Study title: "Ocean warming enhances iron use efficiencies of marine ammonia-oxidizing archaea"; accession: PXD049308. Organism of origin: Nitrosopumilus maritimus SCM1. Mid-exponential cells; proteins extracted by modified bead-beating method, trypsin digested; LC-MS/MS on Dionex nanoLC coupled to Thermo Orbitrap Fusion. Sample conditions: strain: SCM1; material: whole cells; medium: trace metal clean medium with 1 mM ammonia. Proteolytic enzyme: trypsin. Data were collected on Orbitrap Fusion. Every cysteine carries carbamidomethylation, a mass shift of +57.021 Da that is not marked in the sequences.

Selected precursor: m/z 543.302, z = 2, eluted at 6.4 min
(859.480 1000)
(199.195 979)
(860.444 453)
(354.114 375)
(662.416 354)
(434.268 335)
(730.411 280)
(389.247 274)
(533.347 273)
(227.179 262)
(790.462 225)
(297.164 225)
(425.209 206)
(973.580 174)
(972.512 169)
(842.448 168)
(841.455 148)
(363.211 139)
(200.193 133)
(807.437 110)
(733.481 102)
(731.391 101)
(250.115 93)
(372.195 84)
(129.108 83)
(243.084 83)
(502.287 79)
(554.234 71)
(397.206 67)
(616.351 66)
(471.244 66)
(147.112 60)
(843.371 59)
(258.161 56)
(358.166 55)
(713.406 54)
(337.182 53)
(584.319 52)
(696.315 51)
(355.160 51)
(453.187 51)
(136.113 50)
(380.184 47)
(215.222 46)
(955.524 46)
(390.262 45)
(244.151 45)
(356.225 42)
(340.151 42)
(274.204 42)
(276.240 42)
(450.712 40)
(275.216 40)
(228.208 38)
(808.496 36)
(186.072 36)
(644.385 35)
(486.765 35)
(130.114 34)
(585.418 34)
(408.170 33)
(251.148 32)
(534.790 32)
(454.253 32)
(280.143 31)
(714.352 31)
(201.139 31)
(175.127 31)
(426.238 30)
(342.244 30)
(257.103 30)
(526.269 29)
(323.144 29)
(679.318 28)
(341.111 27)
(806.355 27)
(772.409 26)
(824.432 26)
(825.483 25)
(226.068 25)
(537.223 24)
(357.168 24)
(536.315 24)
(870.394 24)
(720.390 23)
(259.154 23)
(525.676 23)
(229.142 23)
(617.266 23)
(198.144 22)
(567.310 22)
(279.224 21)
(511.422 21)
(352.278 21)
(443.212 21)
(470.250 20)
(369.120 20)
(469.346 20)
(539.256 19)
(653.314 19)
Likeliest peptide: IIENNINQK
Certainty: probable
Not ruled out: none in contention
Formula: C46H80N14O16
Backbone bonds with an ion: 6 of 8
From protein: NAD-dependent epimerase/dehydratase (Nmar_0121, A9A160)
Position in protein: 241-249
Residues whose order the peaks leave open: I6-Q8
Peak identities: y1 147.112 | b2 227.179 | b3 356.225 | y3-NH3 372.195 | b4 470.250 | y8(2+) 486.765 | y4 502.287 | p-NH3(2+) 534.790 | b5 584.319 | y5 616.351 | y6 730.411 | y7-H2O 841.455 | y8-NH3 955.524 | y8 972.512